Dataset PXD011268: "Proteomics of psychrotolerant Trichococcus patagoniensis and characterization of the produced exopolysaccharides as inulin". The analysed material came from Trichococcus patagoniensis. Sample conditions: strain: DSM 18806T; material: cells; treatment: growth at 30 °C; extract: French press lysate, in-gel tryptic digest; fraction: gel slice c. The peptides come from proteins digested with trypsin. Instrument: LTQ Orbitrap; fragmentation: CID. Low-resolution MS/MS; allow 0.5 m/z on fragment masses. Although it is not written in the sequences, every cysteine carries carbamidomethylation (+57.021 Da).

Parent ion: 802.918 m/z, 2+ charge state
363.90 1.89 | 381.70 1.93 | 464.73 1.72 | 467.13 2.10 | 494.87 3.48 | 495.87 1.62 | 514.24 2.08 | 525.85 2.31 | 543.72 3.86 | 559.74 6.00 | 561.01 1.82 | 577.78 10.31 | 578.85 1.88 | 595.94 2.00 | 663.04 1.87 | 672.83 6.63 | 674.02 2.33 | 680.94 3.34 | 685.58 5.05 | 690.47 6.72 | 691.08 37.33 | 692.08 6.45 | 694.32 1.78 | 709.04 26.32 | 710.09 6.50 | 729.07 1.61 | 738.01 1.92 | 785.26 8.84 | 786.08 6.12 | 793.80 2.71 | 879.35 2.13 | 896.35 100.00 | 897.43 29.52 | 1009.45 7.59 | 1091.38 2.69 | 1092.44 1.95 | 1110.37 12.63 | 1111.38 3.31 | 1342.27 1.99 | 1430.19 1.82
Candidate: FSFITIPNNGPGNAR
Reliability: 99%
Modifications: none; Molecular formula: C72H109N21O21; Theoretical neutral mass: 1603.8107 Da; Explained intensity: 75%; Cleavages seen: 5 of 14; Protein: Glycosyltransferase involved in cell wall biosynthesis (C8U37_102145, A0A2T5IQE4); Location: 62-76; Neutral mass: 1603.821 Da
What each peak is: a4+ (467.13), b4+ (494.87), y5+ (514.24), y13++ (685.58), b6-H2O+ (691.08), b6-H2O+ iso1 (692.08), b6+ (709.04), b6+ iso1 (710.09), p-H2O++ (793.80), y9-NH3+ (879.35), y9+ (896.35), y9+ iso1 (897.43), y10+ (1009.45), b10+ (1091.38), y11+ (1110.37), y11+ iso1 (1111.38)